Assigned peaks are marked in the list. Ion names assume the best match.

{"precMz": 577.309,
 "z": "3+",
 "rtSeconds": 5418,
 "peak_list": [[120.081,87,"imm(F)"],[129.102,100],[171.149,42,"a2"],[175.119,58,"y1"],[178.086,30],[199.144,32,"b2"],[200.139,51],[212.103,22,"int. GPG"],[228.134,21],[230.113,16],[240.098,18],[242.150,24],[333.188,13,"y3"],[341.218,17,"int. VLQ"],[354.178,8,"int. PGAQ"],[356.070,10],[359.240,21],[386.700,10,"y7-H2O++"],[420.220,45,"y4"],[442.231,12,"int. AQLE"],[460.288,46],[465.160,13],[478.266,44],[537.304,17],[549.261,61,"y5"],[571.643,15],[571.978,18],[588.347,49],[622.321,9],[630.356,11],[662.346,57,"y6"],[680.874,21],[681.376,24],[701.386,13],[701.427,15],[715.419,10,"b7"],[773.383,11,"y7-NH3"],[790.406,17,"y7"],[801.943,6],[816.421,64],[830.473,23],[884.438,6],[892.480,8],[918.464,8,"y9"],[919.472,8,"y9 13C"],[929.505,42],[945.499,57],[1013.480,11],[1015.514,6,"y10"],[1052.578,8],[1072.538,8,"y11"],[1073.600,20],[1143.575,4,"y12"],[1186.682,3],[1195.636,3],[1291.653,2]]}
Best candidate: VVLQFAGPGAQLESSAR
Certainty: 90%
Other candidates: none
Modified residues: none
Theoretical neutral mass: 1728.9159 Da
Backbone bonds with an ion: 11 of 16
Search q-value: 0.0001
Source protein: CST complex subunit CTC1 (CTC1, Q2NKJ3)
Location: 1117-1133
Protein's organism: Homo sapiens

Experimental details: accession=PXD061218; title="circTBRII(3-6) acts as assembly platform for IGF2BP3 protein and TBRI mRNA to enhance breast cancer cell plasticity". Biological source: Homo sapiens. The enzyme used for digestion was trypsin. Acquired on Orbitrap Exploris 480 with HCD.